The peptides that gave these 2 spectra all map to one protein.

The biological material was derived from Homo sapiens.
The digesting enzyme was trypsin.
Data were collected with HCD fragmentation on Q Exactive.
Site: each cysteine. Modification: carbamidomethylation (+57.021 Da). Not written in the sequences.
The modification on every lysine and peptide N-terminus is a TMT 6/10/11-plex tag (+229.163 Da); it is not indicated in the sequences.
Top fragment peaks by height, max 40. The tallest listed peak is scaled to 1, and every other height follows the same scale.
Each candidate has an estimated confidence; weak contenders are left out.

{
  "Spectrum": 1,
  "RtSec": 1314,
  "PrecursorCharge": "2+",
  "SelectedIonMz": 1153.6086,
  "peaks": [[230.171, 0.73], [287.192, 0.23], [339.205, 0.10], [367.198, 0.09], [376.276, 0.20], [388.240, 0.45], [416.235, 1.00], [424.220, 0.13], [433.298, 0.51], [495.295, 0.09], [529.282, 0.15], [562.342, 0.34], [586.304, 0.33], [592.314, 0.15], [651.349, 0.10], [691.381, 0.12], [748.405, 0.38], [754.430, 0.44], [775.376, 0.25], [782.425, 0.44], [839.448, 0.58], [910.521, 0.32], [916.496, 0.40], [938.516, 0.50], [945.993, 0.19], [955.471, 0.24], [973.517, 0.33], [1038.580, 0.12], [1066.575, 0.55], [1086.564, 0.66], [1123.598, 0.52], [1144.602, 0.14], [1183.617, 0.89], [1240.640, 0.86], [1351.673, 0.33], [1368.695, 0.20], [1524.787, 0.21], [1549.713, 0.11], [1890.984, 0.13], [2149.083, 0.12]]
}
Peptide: GEP[Oxidation]GPVGVQGPP[Oxidation]GPAGEEGK
Match probability: 90%
Labelled peaks: 376.276 y1+, 433.298 y2+, 562.342 y3+, 691.381 y4+, 748.405 y5+, 916.496 y7+, 973.517 y8+, 1086.564 y9+, 1183.617 y10+, 592.314 y10++, 1240.640 y11+, 1368.695 y12+, 1524.787 y14+, 1890.984 y18+, 945.993 y18++, 287.192 b1+, 416.235 b2+, 529.282 b3+, 586.304 b4+, 782.425 b6+, 839.448 b7+, 938.516 b8+, 1066.575 b9+, 1123.598 b10+, 1351.673 y12-NH3+, 388.240 a2+, 754.430 a6+, 910.521 a8+, 1038.580 a9+, 1144.602 prec-H2O++, 367.198 internal P[Oxidation]GPV, 424.220 internal P[Oxidation]GPVG, 230.171 whole tag

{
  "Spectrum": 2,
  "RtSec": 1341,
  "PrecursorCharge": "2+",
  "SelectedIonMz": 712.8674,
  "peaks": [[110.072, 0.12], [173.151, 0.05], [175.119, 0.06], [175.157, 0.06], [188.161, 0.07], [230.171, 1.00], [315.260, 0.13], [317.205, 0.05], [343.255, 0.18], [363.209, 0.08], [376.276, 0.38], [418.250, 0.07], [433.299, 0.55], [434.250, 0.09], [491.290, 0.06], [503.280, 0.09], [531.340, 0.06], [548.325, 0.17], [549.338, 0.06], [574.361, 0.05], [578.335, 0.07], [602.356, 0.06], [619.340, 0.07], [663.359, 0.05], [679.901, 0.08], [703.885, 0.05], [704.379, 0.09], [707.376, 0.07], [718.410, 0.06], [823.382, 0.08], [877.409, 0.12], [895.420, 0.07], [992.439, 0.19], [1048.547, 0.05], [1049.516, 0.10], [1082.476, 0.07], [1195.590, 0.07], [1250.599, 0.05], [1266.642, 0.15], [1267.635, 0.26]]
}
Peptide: ICVCDN[Deamidated]GK
Match probability: 99%
Labelled peaks: 376.276 y1+, 433.299 y2+, 548.325 y3+, 663.359 y4+, 823.382 y5+, 1082.476 y7+, 343.255 b1+, 503.280 b2+, 602.356 b3+, 877.409 b5+, 992.439 b6+, 315.260 a1+, 574.361 a3+, 230.171 whole tag

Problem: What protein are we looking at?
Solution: Collagen alpha-1(I) chain (COL1A1, P02452).

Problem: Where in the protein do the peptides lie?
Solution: ICVCDNGK (60-67), GEPGPVGVQGPPGPAGEEGK (449-468).

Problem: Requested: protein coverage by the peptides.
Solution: Covered residues: 28/1464 (2%).